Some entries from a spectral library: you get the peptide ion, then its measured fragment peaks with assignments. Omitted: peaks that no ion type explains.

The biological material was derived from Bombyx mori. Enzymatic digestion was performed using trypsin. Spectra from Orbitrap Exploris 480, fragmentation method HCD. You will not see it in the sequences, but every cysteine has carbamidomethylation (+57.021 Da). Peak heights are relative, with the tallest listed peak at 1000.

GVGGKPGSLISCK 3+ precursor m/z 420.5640
861.4512 [1000] y8, 147.1130 [655] y1, 394.1755 [377] y3, 186.1238 [348] a3
157.0970 [298] b2, 133.0432 [198] immonium C(cam), 764.3942 [174] y7, 355.1986 [173] internal PGSL
507.2610 [160] y4, 431.2299 [142] y8++, 307.1440 [134] y2, 552.2980 [133] y11++
243.1454 [113] internal GGK, 258.1454 [107] internal GSL, 468.2842 [107] internal PGSLI, 843.4420 [90] y8-H2O
242.1131 [76] internal PGS, 707.3772 [64] y6, 240.1356 [59] b6-NH3++, 555.3148 [54] internal PGSLIS
620.3418 [53] y5, 340.1986 [45] internal GGKP
Certainty: confident, 99%

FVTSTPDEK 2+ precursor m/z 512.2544
120.0809 [1000] immonium F, 219.1494 [809] a2, 777.3630 [500] y7, 488.2362 [455] y4
129.1024 [225] y1-H2O, 276.1559 [197] y2, 147.1128 [192] y1, 247.1445 [163] b2
258.1447 [123] y2-H2O, 342.1294 [92] internal PDE, 130.0864 [90] y1-NH3, 589.2817 [89] y5
676.3162 [88] y6, 171.1132 [79] internal TP-CO, 199.1082 [70] internal TP, 173.1286 [66] internal VT-CO
470.2254 [60] y4-H2O, 201.1241 [57] internal VT, 876.4307 [57] y8, 213.0878 [43] internal PD
443.1760 [34] internal TPDE, 571.2729 [32] y5-H2O, 391.1868 [31] y3, 314.1374 [29] internal TPD
181.0974 [29] internal TP-H2O, 348.1938 [25] b3
Certainty: confident, 99%